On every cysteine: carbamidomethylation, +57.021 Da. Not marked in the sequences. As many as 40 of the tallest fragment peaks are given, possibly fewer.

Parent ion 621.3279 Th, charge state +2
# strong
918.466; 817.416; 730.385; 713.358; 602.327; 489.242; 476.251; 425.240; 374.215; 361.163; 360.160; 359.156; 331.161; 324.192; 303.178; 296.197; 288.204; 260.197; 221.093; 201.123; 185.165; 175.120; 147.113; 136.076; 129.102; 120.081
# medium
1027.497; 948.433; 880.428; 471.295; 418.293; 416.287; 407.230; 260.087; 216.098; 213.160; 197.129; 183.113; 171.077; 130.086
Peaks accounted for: 175.120 y1 +R | 303.178 y2 +Q | 374.215 y3 +A | 489.242 y4 +D | 602.327 y5 +I | 730.385 y6 +Q | 817.416 y7 +S | 918.466 y8 +T | 324.192 b3 +[Gln->pyro-Glu]-QLV | 425.240 b4 +T | 713.358 y6-NH3 | 407.230 b4-H2O | 197.129 a2 | 296.197 a3 | 183.113 internal VT-H2O | 185.165 internal LV-CO | 201.123 internal VT | 213.160 internal LV | 216.098 internal SQ
Top hit: [Gln->pyro-Glu]-QLVTSQIDAQR, confident
Mods: cyclisation to pyroglutamate on the N-terminus
Explained intensity: 62%
From protein: THO complex subunit 4 (ALYREF, Q86V81)
Location: 179-189
Protein's organism: Homo sapiens
Order not fixed by the main ion series: Q1-V3

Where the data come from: Sample species: Homo sapiens. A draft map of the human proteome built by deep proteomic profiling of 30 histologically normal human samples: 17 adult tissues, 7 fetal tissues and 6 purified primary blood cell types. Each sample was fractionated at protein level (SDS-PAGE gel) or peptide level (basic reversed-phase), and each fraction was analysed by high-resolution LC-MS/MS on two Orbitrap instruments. Recorded for this sample: clinical group: histologically normal; time: fetal; material: heart; extract: basic reversed-phase peptide fractionation; method: basic reversed-phase fractionation, LTQ Orbitrap Elite; fraction: 24. Fragmentation = HCD.